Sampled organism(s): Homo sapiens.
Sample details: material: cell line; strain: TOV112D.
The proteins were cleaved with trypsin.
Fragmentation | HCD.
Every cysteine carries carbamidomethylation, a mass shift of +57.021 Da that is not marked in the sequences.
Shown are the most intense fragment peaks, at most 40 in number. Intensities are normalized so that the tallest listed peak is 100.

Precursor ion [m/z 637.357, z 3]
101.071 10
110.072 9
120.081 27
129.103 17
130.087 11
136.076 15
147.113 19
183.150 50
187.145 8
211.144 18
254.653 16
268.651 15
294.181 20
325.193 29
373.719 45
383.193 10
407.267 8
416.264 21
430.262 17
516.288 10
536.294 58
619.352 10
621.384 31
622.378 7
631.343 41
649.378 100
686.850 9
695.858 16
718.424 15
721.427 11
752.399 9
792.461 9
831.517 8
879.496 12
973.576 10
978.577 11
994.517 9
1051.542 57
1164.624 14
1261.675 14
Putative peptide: ERLHLPIGDSASNLLFK (0.99)
Formula: C86H140N24O25; Calculated mass: 1909.0421 Da; Measured neutral mass: 1909.049 Da
Identified fragments:
101.071 10 ?
110.072 9 immonium H
120.081 27 immonium F
129.103 17 y(1)-H2O
130.087 11 y(1)-NH3
136.076 15 ?
147.113 19 y(1)
183.150 50 int LP-CO
187.145 8 ?
211.144 18 int LP
254.653 16 ?
268.651 15 b(4)(2+)
294.181 20 y(2)
325.193 29 b(5)(2+)
373.719 45 b(6)(2+)
383.193 10 int PIGD
407.267 8 y(3)
416.264 21 ?
430.262 17 b(7)(2+)
516.288 10 b(9)(2+)
536.294 58 b(4)
619.352 10 ?
621.384 31 a(5)
622.378 7 ?
631.343 41 y(12)(2+)
649.378 100 b(5)
686.850 9 b(13)-H2O(2+)
695.858 16 b(13)(2+)
718.424 15 ?
721.427 11 y(6)
752.399 9 b(14)(2+)
792.461 9 y(7)
831.517 8 ?
879.496 12 y(8)
973.576 10 ?
978.577 11 ?
994.517 9 y(9)
1051.542 57 y(10)
1164.624 14 y(11)
1261.675 14 y(12)